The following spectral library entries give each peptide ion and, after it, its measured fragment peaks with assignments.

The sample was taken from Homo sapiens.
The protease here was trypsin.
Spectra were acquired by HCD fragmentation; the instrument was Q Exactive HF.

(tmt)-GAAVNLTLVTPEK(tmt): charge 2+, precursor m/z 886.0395
- 110.072 = 15
- 120.081 = 13
- 138.055 = 6
- 159.092 = 9
- 173.150 = 5
- 175.119 = 11
- 183.149 = 5
- 186.153 = 10
- 188.160 = 8
- 199.108 = 6 = internal TP
- 230.170 = 100 = tag ion
- 230.177 = 18
- 246.156 = 10
- 248.181 = 44
- 287.192 = 14 = b(1)
- 330.234 = 14 = a(2)
- 358.229 = 28 = b(2)
- 376.276 = 48 = y(1)
- 401.271 = 14 = a(3)
- 429.266 = 58 = b(3)
- 500.339 = 11 = a(4)
- 505.319 = 6 = y(2)
- 528.335 = 34 = b(4)
- 537.288 = 9
- 602.371 = 74 = y(3)
- 614.383 = 7 = a(5)
- 642.377 = 57 = b(5)
- 659.393 = 8
- 703.420 = 31 = y(4)
- 727.467 = 8 = a(6)
- 755.461 = 27 = b(6)
- 802.488 = 10 = y(5)
- 812.485 = 6
- 838.499 = 15 = b(7)-H2O
- 856.509 = 33 = b(7)
- 915.574 = 7 = y(6)
- 951.584 = 12 = b(8)-H2O
- 969.593 = 20 = b(8)
- 1016.618 = 6 = y(7)
- 1068.662 = 12 = b(9)
Probability: 0.99

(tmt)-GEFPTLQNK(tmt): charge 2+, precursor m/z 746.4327
- 173.150 = 6
- 176.160 = 5
- 186.153 = 8
- 188.160 = 8
- 230.170 = 100 = tag ion
- 230.176 = 8
- 248.181 = 7
- 287.192 = 8 = b(1)
- 315.259 = 10
- 343.254 = 17
- 376.276 = 20 = y(1)
- 388.239 = 15 = a(2)
- 416.234 = 35 = b(2)
- 456.338 = 8
- 477.324 = 4
- 490.319 = 14 = y(2)
- 535.308 = 15 = a(3)
- 563.303 = 17 = b(3)
- 564.356 = 5
- 585.381 = 12
- 589.387 = 4
- 601.351 = 4 = y(3)-NH3
- 618.378 = 8 = y(3)
- 656.418 = 8
- 660.355 = 4 = b(4)
- 727.455 = 6
- 728.458 = 8
- 731.462 = 6 = y(4)
- 761.403 = 9 = b(5)
- 776.364 = 4
- 799.495 = 4
- 804.358 = 11
- 832.509 = 4 = y(5)
- 846.492 = 4 = a(6)
- 874.487 = 5 = b(6)
- 903.427 = 5
- 929.562 = 15 = y(6)
- 1076.631 = 4 = y(7)
- 1334.741 = 5
- 1336.784 = 4
Probability: 0.99

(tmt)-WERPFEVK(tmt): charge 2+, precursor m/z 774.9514
- 110.072 = 19
- 138.055 = 11
- 173.150 = 9
- 175.119 = 6
- 176.160 = 8
- 186.153 = 6
- 188.160 = 11
- 208.276 = 12
- 230.170 = 100 = tag ion
- 230.177 = 20
- 248.181 = 26
- 248.187 = 12
- 374.171 = 7 = internal PFE
- 376.276 = 37 = y(1)
- 384.297 = 7
- 387.250 = 8
- 416.249 = 14 = b(1)
- 433.298 = 6
- 472.303 = 6
- 475.344 = 15 = y(2)
- 502.808 = 6 = y(6)++
- 545.292 = 16 = b(2)
- 604.385 = 9 = y(3)
- 659.371 = 24
- 684.366 = 12 = b(3)-NH3
- 701.394 = 10 = b(3)
- 766.437 = 21 = precursor-NH3++
- 848.509 = 24 = y(5)
- 987.583 = 6 = y(6)-NH3
- 1046.562 = 6 = a(6)
- 1057.529 = 9 = b(6)-NH3
- 1074.557 = 14 = b(6)
- 1191.637 = 11
- 1319.729 = 9
- 1373.740 = 10
- 1374.747 = 14
- 1376.753 = 10
- 1390.769 = 27
- 1391.769 = 51
- 1393.778 = 33
Probability: 0.99

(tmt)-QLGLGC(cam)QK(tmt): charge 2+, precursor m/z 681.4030
- 173.150 = 7
- 175.156 = 6
- 176.160 = 7
- 186.153 = 6
- 188.160 = 9
- 208.129 = 7
- 229.167 = 3
- 230.170 = 100 = tag ion
- 230.176 = 7
- 247.197 = 9
- 248.181 = 6
- 301.207 = 3
- 330.234 = 32 = a(1)
- 358.229 = 66 = b(1)
- 376.276 = 21 = y(1)
- 443.318 = 9 = a(2)
- 471.313 = 21 = b(2)
- 504.334 = 11 = y(2)
- 528.334 = 29 = b(3)
- 613.424 = 8 = a(4)
- 641.418 = 13 = b(4)
- 664.365 = 9 = y(3)
- 672.888 = 5 = precursor-NH3++
- 698.440 = 9 = b(5)
- 721.386 = 28 = y(4)
- 830.474 = 7 = a(6)
- 834.470 = 8 = y(5)
- 847.451 = 3
- 858.471 = 5 = b(6)
- 891.492 = 29 = y(6)
- 986.527 = 5 = b(7)
- 1004.581 = 20 = y(7)
- 1115.610 = 3
- 1132.633 = 4
- 1186.653 = 3
- 1187.644 = 5
- 1189.654 = 3
- 1203.671 = 13
- 1204.670 = 24
- 1207.680 = 14
Probability: 0.99

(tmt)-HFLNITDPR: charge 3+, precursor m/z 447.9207
- 110.072 = 13 = immonium H
- 112.087 = 4 = immonium R-NH3
- 115.087 = 4
- 116.071 = 4
- 120.081 = 55 = immonium F
- 136.076 = 3
- 140.082 = 5
- 149.023 = 3
- 158.092 = 7 = y(1)-NH3
- 170.121 = 5
- 173.150 = 4
- 175.119 = 48 = y(1)
- 176.160 = 4
- 183.113 = 3
- 200.139 = 6 = internal LN-CO
- 218.158 = 3
- 228.134 = 3 = internal LN
- 230.170 = 35 = tag ion
- 230.177 = 6
- 248.181 = 4
- 254.161 = 5 = y(2)-H2O
- 255.145 = 11 = y(2)-NH3
- 257.652 = 6 = b(2)++
- 272.172 = 100 = y(2)
- 300.197 = 9
- 312.178 = 3
- 317.032 = 3
- 339.234 = 11 = a(1)
- 358.235 = 4
- 362.025 = 3
- 367.229 = 58 = b(1)
- 371.216 = 5 = b(4)++
- 376.275 = 5
- 384.297 = 3
- 434.260 = 4
- 486.302 = 6 = a(2)
- 514.298 = 33 = b(2)
- 533.328 = 4
- 627.382 = 8 = b(3)
- 741.424 = 12 = b(4)
Probability: 0.99

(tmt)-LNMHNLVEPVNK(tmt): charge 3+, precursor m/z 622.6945
- 110.072 = 96 = immonium H
- 136.076 = 5
- 169.133 = 11
- 200.139 = 5
- 230.170 = 54 = tag ion
- 230.176 = 7
- 235.119 = 4
- 248.181 = 10
- 252.109 = 8 = internal HN
- 330.233 = 4
- 343.253 = 7 = b(1)
- 349.204 = 43
- 358.228 = 6
- 363.202 = 46 = b(4)++
- 376.275 = 25 = y(1)
- 406.226 = 10
- 419.722 = 4
- 420.223 = 100 = b(5)++
- 454.254 = 9
- 457.297 = 36 = b(2)
- 462.768 = 6
- 463.307 = 6
- 473.292 = 6 = y(2)-NH3
- 476.765 = 10 = b(6)++
- 490.318 = 35 = y(2)
- 503.789 = 5
- 513.335 = 6
- 560.343 = 22 = a(3)
- 588.338 = 82 = b(3)
- 589.386 = 12 = y(3)
- 665.418 = 6
- 686.440 = 43 = y(4)
- 697.401 = 5 = a(4)
- 725.396 = 15 = b(4)
- 797.472 = 8 = y(5)-H2O
- 801.398 = 4
- 815.482 = 9 = y(5)
- 839.439 = 10 = b(5)
- 886.551 = 5
- 1089.654 = 7
Probability: 0.99